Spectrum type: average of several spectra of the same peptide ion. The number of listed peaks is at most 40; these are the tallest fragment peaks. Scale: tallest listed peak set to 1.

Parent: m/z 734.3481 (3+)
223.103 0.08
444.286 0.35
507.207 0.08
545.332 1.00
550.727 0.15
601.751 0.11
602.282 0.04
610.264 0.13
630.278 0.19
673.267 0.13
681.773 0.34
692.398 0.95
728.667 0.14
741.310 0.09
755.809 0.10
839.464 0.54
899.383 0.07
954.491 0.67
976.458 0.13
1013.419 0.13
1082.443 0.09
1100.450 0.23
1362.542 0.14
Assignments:
444.286  y4+
545.332  y5+
692.398  y6+
839.464  y7+
954.491  y8+
630.278  b5+
899.383  b8+
1013.419  b9+
507.207  b9++
1100.450  b10+
550.727  b10++
1362.542  b12+
681.773  b12++
1082.443  b10-H2O+
223.103  a2+
602.282  a5+
728.667  prec-NH3+++
Best candidate: SYELHPDGNSFDFFTGLVR, 0.99
Mods: none | Chemical formula: C101H141N25O31 | Calculated monoisotopic mass: 2200.0225 Da | Residues whose order the peaks leave open: S1-H5, P6-G8, G16-R19

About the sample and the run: Taxon: Zea mays. Fragmentation was done with CID.